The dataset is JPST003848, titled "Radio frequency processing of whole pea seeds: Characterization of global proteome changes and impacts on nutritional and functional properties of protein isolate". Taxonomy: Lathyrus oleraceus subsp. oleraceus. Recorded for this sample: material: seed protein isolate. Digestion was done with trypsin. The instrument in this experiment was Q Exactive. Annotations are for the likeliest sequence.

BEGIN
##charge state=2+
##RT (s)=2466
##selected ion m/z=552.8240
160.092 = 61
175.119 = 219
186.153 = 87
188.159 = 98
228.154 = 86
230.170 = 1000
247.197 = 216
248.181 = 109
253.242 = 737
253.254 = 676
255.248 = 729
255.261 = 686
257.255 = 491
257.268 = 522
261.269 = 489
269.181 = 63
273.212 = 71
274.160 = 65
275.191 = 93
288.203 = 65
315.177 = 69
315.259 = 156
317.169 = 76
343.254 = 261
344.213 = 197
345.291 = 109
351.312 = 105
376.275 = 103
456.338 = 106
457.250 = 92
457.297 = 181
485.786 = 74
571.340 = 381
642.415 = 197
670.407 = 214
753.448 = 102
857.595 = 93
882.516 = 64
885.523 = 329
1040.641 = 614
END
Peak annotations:
  175.119 y1
  288.203 y2
  344.213 b1
  457.297 b2
  571.340 b3
  670.407 b4
  753.448 b5-CH4SO
  642.415 a4
  230.170 cleaved tag
Match: (tmt)-NLNVM(ox)LR (confidence 90%)
Theoretical neutral mass: 1103.6324 Da
Mass error: +0.9 ppm
Matched intensity: 25%
Precursor neutral mass: 1103.633 Da